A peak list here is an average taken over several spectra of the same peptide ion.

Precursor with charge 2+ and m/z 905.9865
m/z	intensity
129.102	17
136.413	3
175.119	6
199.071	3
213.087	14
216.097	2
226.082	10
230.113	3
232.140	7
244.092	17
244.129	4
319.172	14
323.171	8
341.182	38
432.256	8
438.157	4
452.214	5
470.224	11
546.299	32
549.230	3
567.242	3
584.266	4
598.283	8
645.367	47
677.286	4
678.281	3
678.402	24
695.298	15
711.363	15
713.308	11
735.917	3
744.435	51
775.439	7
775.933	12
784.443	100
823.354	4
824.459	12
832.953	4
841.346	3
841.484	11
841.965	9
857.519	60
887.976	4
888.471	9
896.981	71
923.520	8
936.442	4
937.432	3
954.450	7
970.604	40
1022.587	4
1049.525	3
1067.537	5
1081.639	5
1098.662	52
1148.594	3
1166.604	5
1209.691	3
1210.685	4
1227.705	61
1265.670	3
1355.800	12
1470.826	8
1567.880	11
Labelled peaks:
* 175.119 = y1 +R
* 232.140 = y2 +G
* 319.172 = y3 +S
* 432.256 = y4 +L
* 546.299 = y5 +N
* 645.367 = y6 +V
* 744.435 = y7 +V
* 857.519 = y8 +L
* 970.604 = y9 +L
* 1098.662 = y10 +Q
* 1227.705 = y11 +E
* 1355.800 = y12 +K
* 678.402 = y12++
* 1470.826 = y13 +D
* 735.917 = y13++
* 1567.880 = y14 +P
* 784.443 = y14++
* 244.092 = b2 +EN
* 584.266 = b5 +PDK
* 713.308 = b6 +E
* 954.450 = b8 +QL
* 1067.537 = b9 +L
* 1166.604 = b10 +V
* 1265.670 = b11 +V
* 1081.639 = y10-NH3
* 1209.691 = y11-H2O
* 1210.685 = y11-NH3
* 775.439 = y14-H2O++
* 775.933 = y14-NH3++
* 832.953 = y15-NH3++
* 226.082 = b2-H2O
* 438.157 = b4-H2O
* 567.242 = b5-NH3
* 695.298 = b6-H2O
* 823.354 = b7-H2O
* 936.442 = b8-H2O
* 937.432 = b8-NH3
* 1049.525 = b9-H2O
* 1148.594 = b10-H2O
* 216.097 = a2
* 896.981 = precursor-H2O++
* 213.087 = PD internal
* 244.129 = DK internal
* 341.182 = PDK internal
* 470.224 = PDKE internal
* 598.283 = PDKEQ internal
* 711.363 = PDKEQL internal
Peptide call: ENPDKEQLLVVNLSGR
How sure: 0.99
Could also be: -
Calculated mass: 1809.9585 Da | Explained intensity: 88% | Bond coverage: 14 of 15 | Organism: Escherichia coli

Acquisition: Organism: Escherichia coli. Acquired with HCD fragmentation.